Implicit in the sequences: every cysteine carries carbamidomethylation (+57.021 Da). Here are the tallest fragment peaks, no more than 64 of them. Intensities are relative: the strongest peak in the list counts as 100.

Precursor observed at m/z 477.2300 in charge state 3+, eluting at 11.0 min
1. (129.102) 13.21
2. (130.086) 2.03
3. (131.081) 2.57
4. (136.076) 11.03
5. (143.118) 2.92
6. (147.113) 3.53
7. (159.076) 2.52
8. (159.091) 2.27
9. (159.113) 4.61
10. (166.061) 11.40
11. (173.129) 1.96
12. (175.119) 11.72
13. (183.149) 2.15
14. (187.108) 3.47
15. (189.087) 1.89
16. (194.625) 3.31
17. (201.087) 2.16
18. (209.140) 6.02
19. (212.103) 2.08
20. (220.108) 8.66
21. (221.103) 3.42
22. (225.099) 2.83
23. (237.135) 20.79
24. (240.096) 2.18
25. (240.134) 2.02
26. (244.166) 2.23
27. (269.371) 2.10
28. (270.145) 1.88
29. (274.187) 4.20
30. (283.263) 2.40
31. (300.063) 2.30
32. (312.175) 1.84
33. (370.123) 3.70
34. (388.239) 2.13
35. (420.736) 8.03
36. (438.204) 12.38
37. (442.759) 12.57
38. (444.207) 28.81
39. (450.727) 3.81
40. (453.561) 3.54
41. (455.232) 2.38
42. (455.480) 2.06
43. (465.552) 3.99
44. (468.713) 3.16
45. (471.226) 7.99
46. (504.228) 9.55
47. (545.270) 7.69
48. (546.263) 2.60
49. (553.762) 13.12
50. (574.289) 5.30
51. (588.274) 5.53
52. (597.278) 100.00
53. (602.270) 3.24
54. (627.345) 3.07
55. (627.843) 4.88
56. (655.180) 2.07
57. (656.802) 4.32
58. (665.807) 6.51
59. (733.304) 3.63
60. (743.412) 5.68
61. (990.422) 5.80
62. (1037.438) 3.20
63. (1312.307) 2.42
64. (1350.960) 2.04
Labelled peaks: y10^2 at 597.278 | y11^3 at 444.207 | b2 at 237.135 | y9^2 at 553.762 | y1 at 175.119 | y8^2 at 504.228 | p-H2O^3 at 471.226 | y11^2 at 665.807 | a2 at 209.140 | y8-NH3 at 990.422 | y10-H2O^2 at 588.274 | internal SV-CO at 159.113 | y11-H2O^2 at 656.802 | y6-NH3 at 733.304 | internal SV at 187.108 | y3^2 at 194.625 | y7^2 at 468.713 | internal HS at 225.099 | W immonium at 159.091 | y3 at 388.239
First choice: VHSVAWSCDGRR
P(correct): 0.99
Calculated monoisotopic mass: 1428.6681 Da
Precursor error: +0.1 ppm
Backbone bonds with an ion: 7 of 11
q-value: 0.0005
Precursor neutral mass: 1428.668 Da
Residues the ladder does not order: W6-D9, G10-R11

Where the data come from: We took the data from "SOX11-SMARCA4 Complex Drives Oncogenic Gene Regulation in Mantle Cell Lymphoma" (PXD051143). Organism of origin: Homo sapiens. Protein digestion was performed with trypsin. Instrument used: Orbitrap Fusion Lumos. Fragmentation used: HCD.